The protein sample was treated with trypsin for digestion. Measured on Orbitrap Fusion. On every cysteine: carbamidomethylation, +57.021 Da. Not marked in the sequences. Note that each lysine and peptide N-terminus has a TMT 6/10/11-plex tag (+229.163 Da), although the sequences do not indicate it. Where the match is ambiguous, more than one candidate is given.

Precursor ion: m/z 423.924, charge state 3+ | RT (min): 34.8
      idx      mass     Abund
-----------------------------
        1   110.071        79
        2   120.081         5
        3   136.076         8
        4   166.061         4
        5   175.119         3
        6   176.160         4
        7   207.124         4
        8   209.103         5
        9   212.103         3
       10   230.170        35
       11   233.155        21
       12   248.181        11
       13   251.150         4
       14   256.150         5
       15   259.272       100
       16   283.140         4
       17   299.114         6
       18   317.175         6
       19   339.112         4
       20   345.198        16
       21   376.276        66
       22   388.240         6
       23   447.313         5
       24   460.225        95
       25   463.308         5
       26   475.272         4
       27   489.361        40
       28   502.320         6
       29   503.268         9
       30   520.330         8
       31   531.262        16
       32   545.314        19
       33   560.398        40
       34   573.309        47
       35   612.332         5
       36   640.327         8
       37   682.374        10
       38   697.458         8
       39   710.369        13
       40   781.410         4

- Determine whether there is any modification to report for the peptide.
  None.

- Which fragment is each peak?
  y_1+: 376.28
y_2+: 489.36
b_1+: 345.20
b_3+: 531.26
b_5+: 781.41
a_2+: 388.24
a_3+: 503.27
Imm-H: 110.07
cleaved tag: 230.17

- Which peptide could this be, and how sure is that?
  DADHIIK (highly likely)